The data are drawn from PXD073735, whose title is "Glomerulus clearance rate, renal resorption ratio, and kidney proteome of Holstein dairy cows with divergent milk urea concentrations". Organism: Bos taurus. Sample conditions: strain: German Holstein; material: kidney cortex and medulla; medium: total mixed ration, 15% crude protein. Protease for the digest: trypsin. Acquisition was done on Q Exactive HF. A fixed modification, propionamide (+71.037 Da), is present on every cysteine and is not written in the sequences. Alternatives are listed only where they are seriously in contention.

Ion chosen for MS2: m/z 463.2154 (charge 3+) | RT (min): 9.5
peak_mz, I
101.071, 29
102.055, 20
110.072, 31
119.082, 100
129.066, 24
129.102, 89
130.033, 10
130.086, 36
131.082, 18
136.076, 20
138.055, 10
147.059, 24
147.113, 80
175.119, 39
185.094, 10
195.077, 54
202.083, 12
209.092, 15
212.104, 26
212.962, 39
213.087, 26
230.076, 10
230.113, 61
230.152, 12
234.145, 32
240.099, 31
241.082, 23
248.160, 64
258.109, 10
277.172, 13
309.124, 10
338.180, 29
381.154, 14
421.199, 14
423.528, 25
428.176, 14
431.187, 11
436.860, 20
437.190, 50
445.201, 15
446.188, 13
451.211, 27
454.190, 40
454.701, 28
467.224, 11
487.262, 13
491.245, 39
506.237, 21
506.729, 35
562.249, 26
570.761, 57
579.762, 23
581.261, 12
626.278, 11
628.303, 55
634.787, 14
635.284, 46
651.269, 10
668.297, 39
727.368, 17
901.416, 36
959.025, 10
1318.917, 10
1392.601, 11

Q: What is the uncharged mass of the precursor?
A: 1386.624 Da; that is (m/z − 1.00728) times 3.

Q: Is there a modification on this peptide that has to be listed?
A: The answer is no.

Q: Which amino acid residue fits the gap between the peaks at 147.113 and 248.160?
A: The spacing of 101.047 matches threonine (T), whose residue mass is 101.048.

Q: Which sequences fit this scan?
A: TQEQCVHNETK
Match probability: 0.99

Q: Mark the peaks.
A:
| m/z | ion |
|---|---|
| 101.071 | Imm-Q |
| 102.055 | Imm-E |
| 110.072 | Imm-H |
| 129.102 | y1-H2O+ |
| 130.086 | y1-NH3+ |
| 147.113 | y1+ |
| 212.104 | b2-H2O+ |
| 213.087 | b2-NH3+ |
| 230.113 | b2+ |
| 230.152 | y2-H2O+ |
| 248.160 | y2+ |
| 451.211 | y7++ |
| 491.245 | y4+ |
| 506.237 | y8-H2O++ |
| 506.729 | y8-NH3++ |
| 570.761 | y9-H2O++ |
| 579.762 | y9++ |
| 628.303 | y5+ |
| 634.787 | y10-H2O++ |
| 635.284 | y10-NH3++ |
| 727.368 | y6+ |
| 901.416 | y7+ |

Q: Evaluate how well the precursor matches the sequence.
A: From the calculated m/z, 463.2139, an error of +3.3 ppm follows.

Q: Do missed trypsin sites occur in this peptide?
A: Missed sites: 0.